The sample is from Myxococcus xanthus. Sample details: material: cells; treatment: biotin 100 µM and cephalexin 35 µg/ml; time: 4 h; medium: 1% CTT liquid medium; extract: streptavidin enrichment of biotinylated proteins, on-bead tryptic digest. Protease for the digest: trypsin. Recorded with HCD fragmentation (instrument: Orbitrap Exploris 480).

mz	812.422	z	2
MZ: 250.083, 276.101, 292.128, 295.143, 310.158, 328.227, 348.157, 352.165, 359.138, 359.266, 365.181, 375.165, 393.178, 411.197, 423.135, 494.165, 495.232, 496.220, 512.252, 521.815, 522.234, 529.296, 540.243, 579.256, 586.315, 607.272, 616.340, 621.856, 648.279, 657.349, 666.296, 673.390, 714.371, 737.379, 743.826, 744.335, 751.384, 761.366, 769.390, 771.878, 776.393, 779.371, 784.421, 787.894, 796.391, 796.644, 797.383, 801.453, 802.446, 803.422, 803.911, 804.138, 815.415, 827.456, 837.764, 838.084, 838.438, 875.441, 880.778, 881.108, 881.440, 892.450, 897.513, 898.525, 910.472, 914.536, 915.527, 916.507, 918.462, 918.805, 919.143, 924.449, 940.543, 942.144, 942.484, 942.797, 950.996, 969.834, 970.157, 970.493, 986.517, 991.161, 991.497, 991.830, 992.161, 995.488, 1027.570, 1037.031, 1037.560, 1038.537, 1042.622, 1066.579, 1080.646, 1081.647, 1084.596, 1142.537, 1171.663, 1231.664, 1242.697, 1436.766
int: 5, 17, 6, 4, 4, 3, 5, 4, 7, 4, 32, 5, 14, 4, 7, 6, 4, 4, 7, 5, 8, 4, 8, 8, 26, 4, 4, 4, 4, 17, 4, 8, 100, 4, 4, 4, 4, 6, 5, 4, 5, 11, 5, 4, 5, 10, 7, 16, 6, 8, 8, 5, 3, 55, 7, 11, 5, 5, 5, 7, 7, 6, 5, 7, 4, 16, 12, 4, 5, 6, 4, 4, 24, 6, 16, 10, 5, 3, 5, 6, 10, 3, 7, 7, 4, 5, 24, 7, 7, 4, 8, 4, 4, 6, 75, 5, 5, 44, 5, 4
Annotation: 529.296: y2, 586.315: y3, 657.349: y4, 714.371: y5, 827.456: y6, 940.543: y7, 1027.570: y8, 1084.596: y9, 1231.664: y10, 616.340: y10++, 393.178: b4, 540.243: b5, 797.383: b8, 910.472: b9, 1038.537: b11, 1066.579: y9-H2O, 375.165: b4-H2O, 522.234: b5-H2O, 579.256: b6-H2O, 666.296: b7-H2O, 779.371: b8-H2O, 892.450: b9-H2O, 365.181: a4, 512.252: a5, 769.390: a8, 803.422: p-H2O++, 803.911: p-NH3++, 292.128: internal-SGF, 295.143: internal-FF, 352.165: internal-GFF
Best match: TSGFFGSLLGAGK[+226.0776]R (highly likely, 90%)
Modified residues: biotinylation on K13
Calculated mass: 1622.8239 Da
Matched intensity: 55%
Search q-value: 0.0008
Order not fixed by the main ion series: T1-F4, K13-R14